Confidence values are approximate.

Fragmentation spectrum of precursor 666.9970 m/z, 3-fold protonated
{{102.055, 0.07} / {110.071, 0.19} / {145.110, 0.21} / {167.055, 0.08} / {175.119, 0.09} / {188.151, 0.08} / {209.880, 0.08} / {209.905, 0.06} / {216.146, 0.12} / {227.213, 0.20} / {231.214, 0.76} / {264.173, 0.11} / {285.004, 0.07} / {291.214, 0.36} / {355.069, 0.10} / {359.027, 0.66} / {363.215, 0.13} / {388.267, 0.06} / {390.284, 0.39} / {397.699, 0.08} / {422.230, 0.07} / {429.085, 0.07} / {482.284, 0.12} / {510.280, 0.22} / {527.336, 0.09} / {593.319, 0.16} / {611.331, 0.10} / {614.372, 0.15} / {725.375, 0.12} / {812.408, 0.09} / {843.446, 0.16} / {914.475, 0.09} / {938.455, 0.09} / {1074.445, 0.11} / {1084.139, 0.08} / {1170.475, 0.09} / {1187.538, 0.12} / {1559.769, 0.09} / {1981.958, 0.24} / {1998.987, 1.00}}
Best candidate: (+144.10)-AFFTNSGSEANDSHVK(+144.10)
Chance of being right: 99%
PTMs: an iTRAQ 4-plex tag on the N-terminus and an iTRAQ 4-plex tag on K16; Calculated mass: 1997.9687 Da; Error: +0.3 ppm; Bond coverage: 12 of 15; Neutral mass: 1997.969 Da; Residues the ladder does not order: G7-E9, N11-D12
Assignments: 1998.987 (precursor), 390.284 (y2), 291.214 (y1), 510.280 (b3), 145.110 (intact tag), 110.071 (imm(H)), 843.446 (y6), 593.319 (b4-H2O), 614.372 (y4), 363.215 (b2), 216.146 (b1), 482.284 (a3), 725.375 (b5), 264.173 (y3^2), 611.331 (b4), 527.336 (y3), 914.475 (y7), 938.455 (b8-H2O), 812.408 (b6), 188.151 (a1), 102.055 (imm(E)), 422.230 (y6^2)

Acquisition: Organisms in this study: Triticum aestivum and Triticum turgidum subsp. durum. Sample conditions: material: wholemeal flour (grain); extract: total extractable protein (50% 1-propanol, Tris-HCl, DTT), tryptic peptides; itraq mix: control cultivar (114, 116) and ATI-silenced line (115, 117). Enzyme: trypsin. The instrument was Q Exactive HF.